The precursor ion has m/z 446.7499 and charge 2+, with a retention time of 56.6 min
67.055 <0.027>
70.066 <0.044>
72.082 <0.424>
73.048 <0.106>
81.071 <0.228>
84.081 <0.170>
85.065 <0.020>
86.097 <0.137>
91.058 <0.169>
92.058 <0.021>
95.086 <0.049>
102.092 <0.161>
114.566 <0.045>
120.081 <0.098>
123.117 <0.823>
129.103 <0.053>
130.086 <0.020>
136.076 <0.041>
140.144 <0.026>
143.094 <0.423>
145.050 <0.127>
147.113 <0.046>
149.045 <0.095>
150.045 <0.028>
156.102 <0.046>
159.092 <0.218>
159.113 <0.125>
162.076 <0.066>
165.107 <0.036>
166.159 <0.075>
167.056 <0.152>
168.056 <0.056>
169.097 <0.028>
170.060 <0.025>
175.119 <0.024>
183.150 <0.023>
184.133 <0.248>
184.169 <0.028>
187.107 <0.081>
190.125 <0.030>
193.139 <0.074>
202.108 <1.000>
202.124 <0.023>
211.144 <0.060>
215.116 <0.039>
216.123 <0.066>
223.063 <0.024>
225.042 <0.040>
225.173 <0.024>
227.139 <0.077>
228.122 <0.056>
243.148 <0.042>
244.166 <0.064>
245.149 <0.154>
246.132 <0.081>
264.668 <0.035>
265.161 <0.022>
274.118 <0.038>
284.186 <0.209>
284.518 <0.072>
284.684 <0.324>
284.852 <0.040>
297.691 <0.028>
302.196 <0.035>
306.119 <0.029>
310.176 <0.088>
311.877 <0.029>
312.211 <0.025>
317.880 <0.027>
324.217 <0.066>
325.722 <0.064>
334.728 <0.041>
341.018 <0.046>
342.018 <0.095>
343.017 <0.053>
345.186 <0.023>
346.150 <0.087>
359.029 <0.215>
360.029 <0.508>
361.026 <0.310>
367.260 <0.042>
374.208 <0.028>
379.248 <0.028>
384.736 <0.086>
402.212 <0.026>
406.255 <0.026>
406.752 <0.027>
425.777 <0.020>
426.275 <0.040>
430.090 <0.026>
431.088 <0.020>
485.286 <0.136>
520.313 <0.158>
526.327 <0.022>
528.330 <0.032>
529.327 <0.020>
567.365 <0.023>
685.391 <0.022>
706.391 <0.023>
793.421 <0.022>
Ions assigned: 147.113 y1 +K, 310.176 y2 +Y, 520.313 y4 +PL, 706.391 y5 +W, 793.421 y6 +S, 187.107 b2 +VS, 129.103 y1-H2O, 130.086 y1-NH3, 169.097 b2-H2O, 159.113 a2, 70.066 imm. P, 72.082 imm. V, 84.081 imm. K-NH3, 86.097 imm. L/I, 136.076 imm. Y, 159.092 imm. W
Putative peptide: VSWPLYK (secure)
Formula: C45H65N9O10
Calculated mass: 891.4854 Da
Share of listed intensity explained: 17%
Bond coverage: 5 of 6
From protein: Eukaryotic initiation factor 2 alpha subunit (EIF2alpha, D7FRM5)
Residues: 145-151
Organism: Ectocarpus siliculosus
Precursor neutral mass: 891.485 Da
Order taken from the database: P4-L5

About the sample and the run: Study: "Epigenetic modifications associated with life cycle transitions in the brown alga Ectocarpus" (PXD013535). Sample origin: Ectocarpus siliculosus. Recorded for this sample: strain: Ec32; material: histones from isolated nuclei; extract: acid-extracted histones, SDS-PAGE gel band, protease digest. For digestion, trypsin was used. Mass spectrometer Q Exactive HF-X, fragmentation HCD.